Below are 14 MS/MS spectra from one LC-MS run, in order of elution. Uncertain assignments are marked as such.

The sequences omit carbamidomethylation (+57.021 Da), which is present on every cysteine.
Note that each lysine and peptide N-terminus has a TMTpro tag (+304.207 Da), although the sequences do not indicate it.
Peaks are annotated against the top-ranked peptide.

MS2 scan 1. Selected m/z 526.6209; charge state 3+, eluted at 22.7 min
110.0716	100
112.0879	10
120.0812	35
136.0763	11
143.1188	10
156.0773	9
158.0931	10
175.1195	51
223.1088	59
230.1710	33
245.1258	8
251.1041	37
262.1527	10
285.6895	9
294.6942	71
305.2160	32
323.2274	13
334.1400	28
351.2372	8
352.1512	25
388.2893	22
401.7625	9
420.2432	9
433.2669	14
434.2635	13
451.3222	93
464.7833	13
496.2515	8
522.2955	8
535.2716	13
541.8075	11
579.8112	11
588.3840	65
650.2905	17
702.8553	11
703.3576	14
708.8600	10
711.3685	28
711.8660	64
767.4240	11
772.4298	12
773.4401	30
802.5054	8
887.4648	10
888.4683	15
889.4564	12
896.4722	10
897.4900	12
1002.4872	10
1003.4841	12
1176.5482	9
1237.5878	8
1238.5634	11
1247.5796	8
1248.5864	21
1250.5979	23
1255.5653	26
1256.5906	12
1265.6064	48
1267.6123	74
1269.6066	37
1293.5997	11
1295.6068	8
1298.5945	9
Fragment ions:
175.1195  y1 +R
262.1527  y2 +S
496.2515  y4 +SF
464.7833  y5²⁺ +K
522.2955  y6²⁺ +D
579.8112  y7²⁺ +D
420.2432  b1 +D
535.2716  b2 +D
650.2905  b3 +D
541.8075  b4²⁺ +K
158.0931  y1-NH3
245.1258  y2-NH3
112.0879  R-NH3 immonium
120.0812  F immonium
305.2160  tag ion
Best match: DDDKSFSR
Confidence: 0.90
Competing matches: none
Modifications: only the fixed ones; Precursor mass error: +4.2 ppm; Intensity explained: 17%; Observed mass: 1576.841 Da

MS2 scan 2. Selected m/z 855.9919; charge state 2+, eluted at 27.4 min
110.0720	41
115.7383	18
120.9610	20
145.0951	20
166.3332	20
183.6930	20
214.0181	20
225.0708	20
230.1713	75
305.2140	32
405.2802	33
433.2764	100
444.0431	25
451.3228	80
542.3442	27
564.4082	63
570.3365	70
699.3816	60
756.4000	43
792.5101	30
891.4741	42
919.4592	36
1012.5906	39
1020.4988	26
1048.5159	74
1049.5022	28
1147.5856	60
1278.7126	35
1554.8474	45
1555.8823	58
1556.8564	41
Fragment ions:
451.3228  y1 +K
564.4082  y2 +L
792.5101  y4 +EV
1278.7126  y8
433.2764  b1 +Q
570.3365  b2 +H
699.3816  b3 +E
756.4000  b4 +G
919.4592  b5 +Y
1048.5159  b6 +E
1147.5856  b7 +V
405.2802  a1
542.3442  a2
891.4741  a5
110.0720  H immonium
305.2140  tag ion
Best match: QHEGYEVLK
Confidence: 0.99
Competing matches: none
Modifications: only the fixed ones; Precursor mass error: +5.5 ppm; Intensity explained: 63%; Observed mass: 1709.969 Da

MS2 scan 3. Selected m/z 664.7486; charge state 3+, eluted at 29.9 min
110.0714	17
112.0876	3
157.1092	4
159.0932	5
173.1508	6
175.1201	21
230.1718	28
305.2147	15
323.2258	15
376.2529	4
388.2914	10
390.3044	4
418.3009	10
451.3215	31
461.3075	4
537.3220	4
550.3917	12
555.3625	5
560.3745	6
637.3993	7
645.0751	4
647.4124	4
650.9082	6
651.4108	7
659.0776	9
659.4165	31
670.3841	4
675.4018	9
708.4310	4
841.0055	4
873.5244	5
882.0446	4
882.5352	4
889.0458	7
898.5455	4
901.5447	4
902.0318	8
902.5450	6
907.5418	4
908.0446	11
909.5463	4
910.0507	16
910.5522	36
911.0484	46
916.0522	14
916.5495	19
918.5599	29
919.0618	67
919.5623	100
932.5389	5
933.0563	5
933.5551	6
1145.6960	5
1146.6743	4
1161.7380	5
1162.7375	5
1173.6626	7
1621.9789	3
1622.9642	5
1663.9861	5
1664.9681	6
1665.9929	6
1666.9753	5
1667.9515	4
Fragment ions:
175.1201  y1 +R
1161.7380  y7
659.4165  y8²⁺ +R
461.3075  b2 +GV
560.3745  b3 +V
675.4018  b4 +D
537.3220  b7²⁺ +RLE
909.5463  b11²⁺
157.1092  y1-H2O
650.9082  y8-NH3²⁺
708.4310  y9-NH3²⁺
647.4124  a4
659.0776  precursor-NH3³⁺
112.0876  R-NH3 immonium
305.2147  tag ion
651.4108  y8-NH3²⁺ isotope
1162.7375  y7 isotope
Best match: GVVDRLEVVNKR
Confidence: 0.90
Competing matches: none
Modifications: only the fixed ones; Precursor mass error: +5.2 ppm; Intensity explained: 19%; Observed mass: 1991.224 Da

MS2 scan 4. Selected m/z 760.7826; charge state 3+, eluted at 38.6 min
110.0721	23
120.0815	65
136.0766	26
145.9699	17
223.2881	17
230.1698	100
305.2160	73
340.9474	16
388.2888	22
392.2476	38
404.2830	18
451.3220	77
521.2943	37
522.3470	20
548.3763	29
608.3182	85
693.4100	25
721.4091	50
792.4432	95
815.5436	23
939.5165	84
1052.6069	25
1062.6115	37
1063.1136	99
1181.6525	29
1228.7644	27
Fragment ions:
451.3220  y1 +K
1228.7644  y5
392.2476  b1 +S
521.2943  b2 +E
608.3182  b3 +S
721.4091  b4 +I
792.4432  b5 +A
939.5165  b6 +F
1052.6069  b7 +I
1181.6525  b8 +E
693.4100  a4
120.0815  F immonium
305.2160  tag ion
Best match: SESIAFIEESKK
Confidence: 0.99
Competing matches: none
Modifications: only the fixed ones; Precursor mass error: +2.9 ppm; Intensity explained: 61%; Observed mass: 2279.326 Da

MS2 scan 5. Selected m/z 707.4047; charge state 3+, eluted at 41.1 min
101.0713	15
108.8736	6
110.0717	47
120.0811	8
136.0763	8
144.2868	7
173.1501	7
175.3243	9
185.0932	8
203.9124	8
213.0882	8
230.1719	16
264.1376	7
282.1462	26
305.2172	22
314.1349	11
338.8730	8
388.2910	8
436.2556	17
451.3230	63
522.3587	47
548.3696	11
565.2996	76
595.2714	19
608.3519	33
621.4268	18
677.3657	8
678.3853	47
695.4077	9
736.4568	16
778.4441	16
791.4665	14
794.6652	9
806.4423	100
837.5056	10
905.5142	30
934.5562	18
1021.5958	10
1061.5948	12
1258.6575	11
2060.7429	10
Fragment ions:
451.3230  y1 +K
522.3587  y2 +A
621.4268  y3 +V
736.4568  y4 +D
837.5056  y5 +T
934.5562  y6 +P
1021.5958  y7 +S
608.3519  y9²⁺ +PP
436.2556  b1 +M
565.2996  b2 +E
678.3853  b3 +I
806.4423  b4 +Q
905.5142  b5 +V
778.4441  a4
185.0932  internal PS
264.1376  internal PPS-H2O
282.1462  internal PPS
314.1349  internal PTD
595.2714  internal PPSPTD
101.0713  Q immonium
305.2172  tag ion
Best match: MEIQVPPSPTDVAK
Confidence: 0.99
Competing matches: none
Modifications: only the fixed ones; Precursor mass error: +3.7 ppm; Intensity explained: 73%; Observed mass: 2119.192 Da

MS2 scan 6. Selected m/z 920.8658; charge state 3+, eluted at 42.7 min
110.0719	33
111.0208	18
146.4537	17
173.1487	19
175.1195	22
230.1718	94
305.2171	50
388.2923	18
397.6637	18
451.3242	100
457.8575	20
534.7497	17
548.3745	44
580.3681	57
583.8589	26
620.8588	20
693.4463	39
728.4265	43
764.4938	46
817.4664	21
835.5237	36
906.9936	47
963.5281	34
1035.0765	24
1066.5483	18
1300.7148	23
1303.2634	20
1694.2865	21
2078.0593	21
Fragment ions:
451.3242  y1 +K
580.3681  y2 +E
693.4463  y3 +L
764.4938  y4 +A
835.5237  y5 +A
583.8589  b6²⁺
728.4265  b9²⁺ +TTS
906.9936  b12²⁺ +PME
963.5281  b13²⁺ +L
305.2171  tag ion
Best match: GSLGKDTTSPMELAALEK
Confidence: 0.90
Competing matches: none
Modifications: only the fixed ones; Precursor mass error: +7.1 ppm; Intensity explained: 49%; Observed mass: 2759.576 Da

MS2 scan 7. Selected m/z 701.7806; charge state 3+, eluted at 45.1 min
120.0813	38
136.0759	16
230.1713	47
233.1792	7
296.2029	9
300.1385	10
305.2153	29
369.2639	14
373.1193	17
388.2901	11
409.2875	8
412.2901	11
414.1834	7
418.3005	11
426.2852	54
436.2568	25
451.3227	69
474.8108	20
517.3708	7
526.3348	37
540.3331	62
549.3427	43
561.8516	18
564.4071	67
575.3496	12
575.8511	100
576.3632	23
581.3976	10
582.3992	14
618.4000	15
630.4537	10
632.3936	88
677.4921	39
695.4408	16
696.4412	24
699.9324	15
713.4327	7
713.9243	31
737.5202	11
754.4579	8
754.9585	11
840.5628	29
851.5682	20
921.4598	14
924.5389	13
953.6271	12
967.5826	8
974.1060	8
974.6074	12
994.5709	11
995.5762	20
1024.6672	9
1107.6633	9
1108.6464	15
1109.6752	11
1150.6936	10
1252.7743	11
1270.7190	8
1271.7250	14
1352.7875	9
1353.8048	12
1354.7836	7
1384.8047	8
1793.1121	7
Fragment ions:
451.3227  y1 +K
564.4071  y2 +L
677.4921  y3 +I
840.5628  y4 +Y
1252.7743  y8
737.5202  b1 +K
369.2639  b1²⁺
851.5682  b2 +N
426.2852  b2²⁺
474.8108  b3²⁺ +P
540.3331  b4²⁺ +M
1150.6936  b5 +A
575.8511  b5²⁺
632.3936  b6²⁺ +L
713.9243  b7²⁺ +Y
300.1385  internal PMA
414.1834  internal NPMA
136.0759  Y immonium
305.2153  tag ion
Best match: KNPMALYILK
Confidence: 0.99
Competing matches: none
Modifications: only the fixed ones; Precursor mass error: +4.4 ppm; Intensity explained: 51%; Observed mass: 2102.320 Da

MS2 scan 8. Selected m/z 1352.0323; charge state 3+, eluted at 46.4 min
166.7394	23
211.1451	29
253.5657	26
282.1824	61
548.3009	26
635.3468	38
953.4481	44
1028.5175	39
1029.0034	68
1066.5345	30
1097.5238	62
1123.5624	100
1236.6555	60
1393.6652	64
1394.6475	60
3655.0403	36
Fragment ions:
1097.5238  y10
1393.6652  y14
1028.5175  y22²⁺
548.3009  b2 +EN
635.3468  b3 +S
953.4481  b7
1066.5345  b8 +I
1123.5624  b9 +G
1236.6555  b10 +I
211.1451  internal IP
282.1824  internal PIA
Best match: ENSGSSSIGIPIAVPTPSPPTAGPAAPGAAPGSQYGTMTR
Confidence: 0.60
Competing matches: something unlisted (prob. 0.40)
Observed mass: 4053.075 Da

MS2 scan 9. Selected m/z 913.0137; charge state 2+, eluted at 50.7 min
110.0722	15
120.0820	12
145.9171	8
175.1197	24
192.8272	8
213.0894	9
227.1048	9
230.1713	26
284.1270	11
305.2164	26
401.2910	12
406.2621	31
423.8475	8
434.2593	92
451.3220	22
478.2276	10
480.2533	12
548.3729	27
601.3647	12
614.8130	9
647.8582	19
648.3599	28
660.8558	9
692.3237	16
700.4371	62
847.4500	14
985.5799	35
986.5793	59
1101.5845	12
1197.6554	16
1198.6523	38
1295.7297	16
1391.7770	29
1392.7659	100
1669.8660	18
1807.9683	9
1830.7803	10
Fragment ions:
175.1197  y1 +R
401.2910  y3 +LL
601.3647  y5 +AE
700.4371  y6 +V
985.5799  y9 +AVD
1197.6554  y11 +PD
647.8582  y12²⁺ +P
1391.7770  y13 +P
434.2593  b1 +E
406.2621  a1
284.1270  internal PDA
305.2164  tag ion
648.3599  y12²⁺ isotope
Best match: EPPPDAVDVAELLR
Confidence: 0.90
Competing matches: none
Modifications: only the fixed ones; Precursor mass error: +9.6 ppm; Intensity explained: 45%; Observed mass: 1824.013 Da

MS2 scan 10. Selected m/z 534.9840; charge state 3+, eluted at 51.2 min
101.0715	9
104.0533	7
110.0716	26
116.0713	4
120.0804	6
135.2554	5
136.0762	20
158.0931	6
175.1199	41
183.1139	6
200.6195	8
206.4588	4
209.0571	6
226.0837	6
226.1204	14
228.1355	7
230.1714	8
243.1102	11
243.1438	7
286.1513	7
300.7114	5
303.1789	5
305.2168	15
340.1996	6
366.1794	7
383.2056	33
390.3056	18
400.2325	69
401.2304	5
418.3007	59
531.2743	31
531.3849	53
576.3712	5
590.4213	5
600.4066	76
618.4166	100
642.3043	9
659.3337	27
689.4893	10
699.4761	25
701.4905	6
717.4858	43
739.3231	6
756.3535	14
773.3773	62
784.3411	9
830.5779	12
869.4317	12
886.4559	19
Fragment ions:
175.1199  y1 +R
303.1789  y2 +Q
400.2325  y3 +P
200.6195  y3²⁺
531.2743  y4 +M
659.3337  y5 +Q
773.3773  y6 +N
886.4559  y7 +L
418.3007  b1 +L
531.3849  b2 +L
618.4166  b3 +S
717.4858  b4 +V
830.5779  b5 +L
158.0931  y1-NH3
286.1513  y2-NH3
383.2056  y3-NH3
642.3043  y5-NH3
756.3535  y6-NH3
869.4317  y7-NH3
600.4066  b3-H2O
699.4761  b4-H2O
390.3056  a1
590.4213  a3
689.4893  a4
226.1204  internal PQ
228.1355  internal LN
243.1102  internal NQ
101.0715  Q immonium
104.0533  M immonium
305.2168  tag ion
Best match: LLSVLNQMPQR
Confidence: 0.99
Competing matches: none
Modifications: only the fixed ones; Precursor mass error: +3.4 ppm; Intensity explained: 85%; Observed mass: 1601.930 Da

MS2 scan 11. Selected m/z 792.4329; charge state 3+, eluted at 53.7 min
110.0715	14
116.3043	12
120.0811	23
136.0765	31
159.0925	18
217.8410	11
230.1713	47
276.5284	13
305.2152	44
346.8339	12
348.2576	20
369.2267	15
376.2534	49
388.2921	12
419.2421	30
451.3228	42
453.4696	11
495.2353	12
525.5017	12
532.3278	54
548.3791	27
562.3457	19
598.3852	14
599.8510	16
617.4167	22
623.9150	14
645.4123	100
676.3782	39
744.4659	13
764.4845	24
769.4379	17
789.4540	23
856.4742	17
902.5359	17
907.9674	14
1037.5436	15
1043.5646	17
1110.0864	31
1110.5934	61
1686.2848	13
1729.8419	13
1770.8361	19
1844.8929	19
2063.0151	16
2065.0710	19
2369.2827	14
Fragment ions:
451.3228  y1 +K
598.3852  y2 +F
856.4742  y4 +EE
599.8510  y7²⁺ +VSR
376.2534  b1 +A
676.3782  b3 +WN
789.4540  b4 +L
902.5359  b5 +I
348.2576  a1
120.0811  F immonium
159.0925  W immonium
305.2152  tag ion
Best match: AWNLICDVSREEFK
Confidence: 0.99
Competing matches: none
Modifications: only the fixed ones; Precursor mass error: +7.1 ppm; Intensity explained: 29%; Observed mass: 2374.277 Da

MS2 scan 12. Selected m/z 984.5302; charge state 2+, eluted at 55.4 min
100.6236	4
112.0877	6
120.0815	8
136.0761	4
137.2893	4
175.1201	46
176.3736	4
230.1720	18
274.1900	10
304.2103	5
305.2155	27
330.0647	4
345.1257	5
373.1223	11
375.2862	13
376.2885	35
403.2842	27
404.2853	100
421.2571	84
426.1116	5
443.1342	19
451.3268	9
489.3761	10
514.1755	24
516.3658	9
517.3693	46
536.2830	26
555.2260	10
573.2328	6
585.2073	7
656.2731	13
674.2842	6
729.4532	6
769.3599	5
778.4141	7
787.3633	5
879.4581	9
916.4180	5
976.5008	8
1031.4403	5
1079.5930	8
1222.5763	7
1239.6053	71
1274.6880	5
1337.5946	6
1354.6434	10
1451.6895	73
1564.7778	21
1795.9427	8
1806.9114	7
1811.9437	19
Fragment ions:
175.1201  y1 +R
274.1900  y2 +V
421.2571  y3 +F
536.2830  y4 +D
778.4141  y6 +LE
879.4581  y7 +T
1079.5930  y9 +SL
1239.6053  y10 +C
1354.6434  y11 +D
1451.6895  y12 +P
1564.7778  y13 +I
404.2853  b1 +V
517.3693  b2 +I
729.4532  b4 +PD
976.5008  b6 +CS
1222.5763  y10-NH3
1337.5946  y11-NH3
376.2885  a1
489.3761  a2
373.1223  internal PDC
573.2328  internal PDCSL
674.2842  internal PDCSLT
112.0877  R-NH3 immonium
120.0815  F immonium
305.2155  tag ion
Best match: VIPDCSLTLEDFVR
Confidence: 0.99
Competing matches: none
Modifications: only the fixed ones; Precursor mass error: +5.1 ppm; Intensity explained: 73%; Observed mass: 1967.046 Da

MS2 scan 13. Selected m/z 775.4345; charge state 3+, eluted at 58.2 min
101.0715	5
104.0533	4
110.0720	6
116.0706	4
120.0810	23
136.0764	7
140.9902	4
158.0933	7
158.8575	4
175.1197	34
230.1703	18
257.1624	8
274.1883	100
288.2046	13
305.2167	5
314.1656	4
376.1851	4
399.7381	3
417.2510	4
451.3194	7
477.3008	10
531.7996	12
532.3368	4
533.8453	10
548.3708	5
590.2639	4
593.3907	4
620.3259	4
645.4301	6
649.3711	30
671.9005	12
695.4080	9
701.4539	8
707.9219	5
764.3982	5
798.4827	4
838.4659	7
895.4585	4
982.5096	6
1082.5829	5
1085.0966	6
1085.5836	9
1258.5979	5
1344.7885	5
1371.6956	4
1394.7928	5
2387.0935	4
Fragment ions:
175.1197  y1 +R
274.1883  y2 +V
649.3711  y5 +LFD
764.3982  y6 +D
982.5096  y8 +AF
1371.6956  y11 +LFE
477.3008  b3²⁺ +KSE
533.8453  b4²⁺ +L
671.9005  b6²⁺ +FE
838.4659  b9²⁺ +AFD
158.0933  y1-NH3
257.1624  y2-NH3
376.1851  internal FDL
120.0810  F immonium
305.2167  tag ion
Best match: KSELFEAFDLFDVR
Confidence: 0.99
Competing matches: none
Modifications: only the fixed ones; Precursor mass error: +4.6 ppm; Intensity explained: 58%; Observed mass: 2323.282 Da

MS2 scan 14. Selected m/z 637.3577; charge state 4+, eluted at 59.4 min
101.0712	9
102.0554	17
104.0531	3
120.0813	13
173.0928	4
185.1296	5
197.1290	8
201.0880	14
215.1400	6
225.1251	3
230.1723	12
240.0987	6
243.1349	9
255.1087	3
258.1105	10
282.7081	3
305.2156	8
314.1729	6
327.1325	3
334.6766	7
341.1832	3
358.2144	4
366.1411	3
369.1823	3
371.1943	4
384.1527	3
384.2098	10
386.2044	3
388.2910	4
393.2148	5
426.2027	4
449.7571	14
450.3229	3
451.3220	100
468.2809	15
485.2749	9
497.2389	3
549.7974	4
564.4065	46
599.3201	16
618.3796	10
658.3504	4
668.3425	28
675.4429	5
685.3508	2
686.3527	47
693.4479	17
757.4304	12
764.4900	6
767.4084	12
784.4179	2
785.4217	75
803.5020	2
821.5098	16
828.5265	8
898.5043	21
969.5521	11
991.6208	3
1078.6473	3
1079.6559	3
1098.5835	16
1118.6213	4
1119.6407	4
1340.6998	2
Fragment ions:
451.3220  y1 +K
564.4065  y2 +L
282.7081  y2²⁺
693.4479  y3 +E
764.4900  y4 +A
821.5098  y5 +G
991.6208  y7 +GL
1078.6473  y8 +S
468.2809  b1 +Y
599.3201  b2 +M
686.3527  b3 +S
785.4217  b4 +V
898.5043  b5 +I
969.5521  b6 +A
1098.5835  b7 +E
1340.6998  b9 +LE
675.4429  y3-H2O
803.5020  y5-H2O
668.3425  b3-H2O
767.4084  b4-H2O
658.3504  a3
757.4304  a4
173.0928  internal AE-CO
185.1296  internal IA
201.0880  internal AE
215.1400  internal EL-CO
225.1251  internal EL-H2O
240.0987  internal EQ-H2O
243.1349  internal EL
258.1105  internal EQ
314.1729  internal IAE
371.1943  internal LEQ
386.2044  internal QSGL
101.0712  Q immonium
102.0554  E immonium
104.0531  M immonium
305.2156  tag ion
1079.6559  y8 isotope
Best match: YMSVIAELEQSGLGAELK
Confidence: 0.99
Competing matches: none
Modifications: only the fixed ones; Precursor mass error: +2.3 ppm; Intensity explained: 79%; Observed mass: 2545.402 Da

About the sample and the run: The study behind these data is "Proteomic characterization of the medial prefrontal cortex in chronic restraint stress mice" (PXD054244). Biological source: Mus musculus. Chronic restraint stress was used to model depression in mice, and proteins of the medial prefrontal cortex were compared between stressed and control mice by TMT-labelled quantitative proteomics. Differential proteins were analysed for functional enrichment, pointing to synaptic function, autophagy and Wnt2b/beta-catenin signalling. Conditions of this sample: material: medial prefrontal cortex. Digestion of the proteins employed trypsin. The instrument was Orbitrap Fusion Lumos.